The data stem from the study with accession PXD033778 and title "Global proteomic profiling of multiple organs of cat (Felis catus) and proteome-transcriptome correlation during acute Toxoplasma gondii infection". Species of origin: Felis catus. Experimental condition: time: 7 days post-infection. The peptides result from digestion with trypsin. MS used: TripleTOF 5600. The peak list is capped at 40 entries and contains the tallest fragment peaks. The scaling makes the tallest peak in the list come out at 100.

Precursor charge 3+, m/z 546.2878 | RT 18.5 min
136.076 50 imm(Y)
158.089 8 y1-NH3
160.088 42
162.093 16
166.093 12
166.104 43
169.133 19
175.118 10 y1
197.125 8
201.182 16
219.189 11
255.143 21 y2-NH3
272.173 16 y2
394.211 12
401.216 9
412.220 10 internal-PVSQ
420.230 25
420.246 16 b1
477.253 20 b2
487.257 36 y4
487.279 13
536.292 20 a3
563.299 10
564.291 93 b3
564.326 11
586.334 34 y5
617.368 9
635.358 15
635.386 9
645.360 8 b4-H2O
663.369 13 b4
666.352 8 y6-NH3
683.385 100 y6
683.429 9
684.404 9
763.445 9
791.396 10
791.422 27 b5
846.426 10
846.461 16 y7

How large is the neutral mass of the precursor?
The expression (m/z − 1.00728) × 3 evaluates to 1635.842 Da.

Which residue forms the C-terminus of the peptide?
The residue is arginine (R).

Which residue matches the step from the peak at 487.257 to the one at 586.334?
The gap comes to 99.077. The residue that fits is valine (V), residue mass 99.068.

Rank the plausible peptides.
1. [+304.2054]-DGSVQYPVSQPR [99%]

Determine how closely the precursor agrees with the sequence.
The calculated m/z equals 546.2914; accordingly, the error equals -6.6 ppm.

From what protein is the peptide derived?
Hyaluronan and proteoglycan link protein 4 (HAPLN4, A0ABI8ASM7), residues 216 to 227.

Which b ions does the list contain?
b1, b2, b3, b4 and b5.

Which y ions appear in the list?
y1, y2, y4, y5, y6 and y7.